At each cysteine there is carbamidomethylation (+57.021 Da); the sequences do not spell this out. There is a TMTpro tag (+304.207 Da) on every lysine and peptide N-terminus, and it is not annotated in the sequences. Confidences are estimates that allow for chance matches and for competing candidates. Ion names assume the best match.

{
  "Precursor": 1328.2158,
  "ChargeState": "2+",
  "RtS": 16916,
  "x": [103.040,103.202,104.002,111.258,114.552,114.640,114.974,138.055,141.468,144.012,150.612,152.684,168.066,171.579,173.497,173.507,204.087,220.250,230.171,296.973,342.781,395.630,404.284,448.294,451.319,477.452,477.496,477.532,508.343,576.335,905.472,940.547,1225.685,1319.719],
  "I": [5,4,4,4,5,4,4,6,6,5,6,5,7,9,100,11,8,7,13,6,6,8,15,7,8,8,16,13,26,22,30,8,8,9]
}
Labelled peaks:
ion	m/z
y1	451.319
y2	508.343
y6	940.547
y9	1225.685
b1	404.284
b3	576.335
b6	905.472
precursor-NH3 2+	1319.719
Call: VGDSQNPLLSDGDLSTMIGK
Confidence in the match: 0.90
Next best: -
Mods: only the fixed ones
Chemical formula: C101[13C]14H193N25[15N]4O39S
Monoisotopic mass: 2654.4082 Da
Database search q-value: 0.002
Protein match: Transcription initiation factor IIB (Gtf2b, P62915)
Location: 67-86
Measured neutral mass: 2654.417 Da
Stretches of unproven order: G2-D3, S4-N6, P7-D11, G12-L14, S15-I18

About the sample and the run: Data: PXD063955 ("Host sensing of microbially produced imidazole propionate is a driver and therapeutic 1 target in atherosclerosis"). The specimen is from Mus musculus. Proteins were digested with trypsin. Tandem mass spectra were obtained on Orbitrap Fusion by means of HCD fragmentation.